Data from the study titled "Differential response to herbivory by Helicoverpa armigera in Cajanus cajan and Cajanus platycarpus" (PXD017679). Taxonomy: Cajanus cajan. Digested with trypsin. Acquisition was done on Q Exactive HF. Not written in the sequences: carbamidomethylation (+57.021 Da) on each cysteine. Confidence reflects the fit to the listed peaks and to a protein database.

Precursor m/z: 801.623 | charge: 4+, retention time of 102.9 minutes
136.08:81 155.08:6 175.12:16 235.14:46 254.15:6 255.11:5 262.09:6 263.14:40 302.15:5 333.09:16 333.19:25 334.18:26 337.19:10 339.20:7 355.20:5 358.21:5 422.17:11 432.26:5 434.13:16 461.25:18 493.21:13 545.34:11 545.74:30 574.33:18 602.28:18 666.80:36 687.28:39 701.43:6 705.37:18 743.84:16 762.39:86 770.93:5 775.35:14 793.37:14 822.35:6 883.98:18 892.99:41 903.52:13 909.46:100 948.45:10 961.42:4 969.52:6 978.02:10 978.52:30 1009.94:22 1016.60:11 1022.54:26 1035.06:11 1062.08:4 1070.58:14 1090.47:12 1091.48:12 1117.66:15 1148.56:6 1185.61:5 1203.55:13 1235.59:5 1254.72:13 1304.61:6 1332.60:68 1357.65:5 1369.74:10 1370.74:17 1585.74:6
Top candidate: DRPPGHDWELEPGVTCGDYLFGMLQGTR, very strong
Monoisotopic mass: 3202.4601 Da | Bonds covered: 17 of 27 | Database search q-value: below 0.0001 | From protein: Glucose-6-phosphate isomerase (KK1_009291, A0A151TSL9) | Position in protein: 441-468 | Taxon: Cajanus cajan | Stretches of unproven order: D1-D7, P12-G13, T15-C16, G17-D18, G26-T27
Ion assignments:
136.08  Y immonium
155.08  internal PG
175.12  y1
254.15  internal PGV
255.11  b2-NH3
262.09  internal TC
333.09  internal CGD
333.19  y3
355.20  internal PGVT
434.13  internal TCGD
461.25  y4
545.74  b9++
574.33  y5
602.28  b10++
666.80  b11++
705.37  y6
743.84  b13++
762.39  y7
775.35  b7
793.37  b14++
909.46  y8
961.42  b8
1009.94  b18++
1022.54  y9
1090.47  b9
1091.48  b19++
1185.61  y10
1203.55  b10
1304.61  a11
1332.60  b11
1357.65  y12
1585.74  b14
Likely interfering peptide: VYAIGNPFGLDHTLTTGVISGLR, charge 3, m/z 801.10; its peaks: b2 263.14, b3 334.18, y4 432.26, y5 545.34, y7 701.43, y9 903.52, y10 1016.60, y11 1117.66, y12 1254.72, y13 1369.74